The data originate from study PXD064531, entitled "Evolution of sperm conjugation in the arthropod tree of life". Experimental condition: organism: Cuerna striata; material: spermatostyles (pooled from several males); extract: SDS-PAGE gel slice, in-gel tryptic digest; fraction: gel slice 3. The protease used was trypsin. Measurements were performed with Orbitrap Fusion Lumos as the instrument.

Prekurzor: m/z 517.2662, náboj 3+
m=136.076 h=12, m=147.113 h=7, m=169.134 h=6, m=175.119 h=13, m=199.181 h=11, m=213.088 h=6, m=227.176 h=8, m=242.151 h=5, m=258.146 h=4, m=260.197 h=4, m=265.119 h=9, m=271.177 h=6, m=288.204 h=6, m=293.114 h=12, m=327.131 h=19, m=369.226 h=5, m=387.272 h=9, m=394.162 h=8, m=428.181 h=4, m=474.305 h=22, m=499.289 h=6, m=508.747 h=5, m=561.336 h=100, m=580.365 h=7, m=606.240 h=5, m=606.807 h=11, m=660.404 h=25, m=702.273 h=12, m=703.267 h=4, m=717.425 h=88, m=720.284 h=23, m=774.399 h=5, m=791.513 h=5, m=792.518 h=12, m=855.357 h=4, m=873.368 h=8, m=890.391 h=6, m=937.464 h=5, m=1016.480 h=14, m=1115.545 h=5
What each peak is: 175.119 [y(1)+ +R], 288.204 [y(2)+ +L], 387.272 [y(3)+ +V], 474.305 [y(4)+ +S], 561.336 [y(5)+ +S], 660.404 [y(6)+ +V], 717.425 [y(7)+ +G], 293.114 [b(2)+ +YE], 394.162 [b(3)+ +T], 606.240 [b(5)+ +PD], 720.284 [b(6)+ +N], 890.391 [b(8)+ +LG], 271.177 [y(2)-NH3+], 702.273 [b(6)-H2O+], 873.368 [b(8)-NH3+], 265.119 [a(2)+], 213.088 [int PD], 327.131 [int PDN], 428.181 [int TPDN], 136.076 [Imm-Y]
Peptide: YETPDNLGVSSVLR (very high, 99%)
Modifications: none; Formula: C67H108N18O24; Monoisotopic mass: 1548.7784 Da; Matched intensity: 75%; Backbone bonds with an ion: 11 of 13; Observed mass: 1548.777 Da